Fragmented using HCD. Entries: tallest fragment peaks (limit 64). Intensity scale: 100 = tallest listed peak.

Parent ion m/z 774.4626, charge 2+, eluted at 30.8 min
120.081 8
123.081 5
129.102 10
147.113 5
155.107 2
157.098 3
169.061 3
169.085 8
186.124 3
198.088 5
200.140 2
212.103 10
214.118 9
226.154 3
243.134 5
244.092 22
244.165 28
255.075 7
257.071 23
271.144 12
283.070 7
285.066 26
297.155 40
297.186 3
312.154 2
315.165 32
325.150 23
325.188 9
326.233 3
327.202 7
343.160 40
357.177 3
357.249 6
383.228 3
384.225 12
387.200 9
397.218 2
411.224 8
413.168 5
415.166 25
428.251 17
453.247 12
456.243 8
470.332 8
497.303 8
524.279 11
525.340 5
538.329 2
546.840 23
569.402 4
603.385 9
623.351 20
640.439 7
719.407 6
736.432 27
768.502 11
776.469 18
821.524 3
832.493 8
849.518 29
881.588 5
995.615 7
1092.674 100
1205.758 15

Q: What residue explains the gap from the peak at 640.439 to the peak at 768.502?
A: The spacing comes out at 128.063. That corresponds to glutamine (Q), residue mass 128.059.

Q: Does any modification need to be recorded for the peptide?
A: Yes. To report: deamidation on Q1.

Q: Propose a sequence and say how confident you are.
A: Q[+0.9840]GGVLPNIQAVLLPK (99%)

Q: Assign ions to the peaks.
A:
129.10	y1-H2O
147.11	y1
157.10	int GV
169.06	b2-H2O
212.10	int PN
214.12	int GGV
226.15	y2-H2O
244.09	b3
244.17	y2
315.17	a4
325.15	b4-H2O
325.19	int LPN
327.20	int GGVL
343.16	b4
357.25	y3
428.25	a5
453.25	int PNIQ
456.24	b5
470.33	y4
524.28	int PNIQA
538.33	y10-NH3++
546.84	y10++
569.40	y5
603.39	y11++
623.35	int PNIQAV
640.44	y6
768.50	y7
881.59	y8
995.62	y9
1092.67	y10
1205.76	y11